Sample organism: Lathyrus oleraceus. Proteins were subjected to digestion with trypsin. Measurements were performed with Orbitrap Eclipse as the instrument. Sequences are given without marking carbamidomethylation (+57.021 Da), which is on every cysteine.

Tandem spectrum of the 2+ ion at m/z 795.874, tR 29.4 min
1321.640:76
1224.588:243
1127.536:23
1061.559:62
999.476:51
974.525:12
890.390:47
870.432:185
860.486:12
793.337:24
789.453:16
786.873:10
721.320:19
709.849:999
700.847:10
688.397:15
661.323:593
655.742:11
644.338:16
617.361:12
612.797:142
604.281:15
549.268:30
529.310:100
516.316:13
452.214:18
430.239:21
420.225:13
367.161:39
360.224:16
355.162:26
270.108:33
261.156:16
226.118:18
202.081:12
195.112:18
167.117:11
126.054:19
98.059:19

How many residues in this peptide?
15 residues in total.

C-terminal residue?
Arginine, i.e. R.

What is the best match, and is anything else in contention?
GDPPPQEPEDVGPTR (prob. 99%)

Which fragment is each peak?
y13++ (709.849) | y12++ (661.323) | y11 (1224.588) | y8 (870.432) | y11++ (612.797) | y5 (529.310) | y12 (1321.640) | y9 (999.476) | b4 (367.161) | b3 (270.108) | internal PPPQE (549.268) | internal PQE (355.162) | y10 (1127.536) | y4 (430.239) | b7 (721.320) | internal PPQE (452.214) | internal PP (195.112) | internal PQ (226.118) | y6 (644.338) | y11-NH3++ (604.281) | internal PPPQ (420.225) | internal PP-CO (167.117) | y13-H2O++ (700.847) | precursor-H2O++ (786.873)

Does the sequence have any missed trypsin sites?
There are none.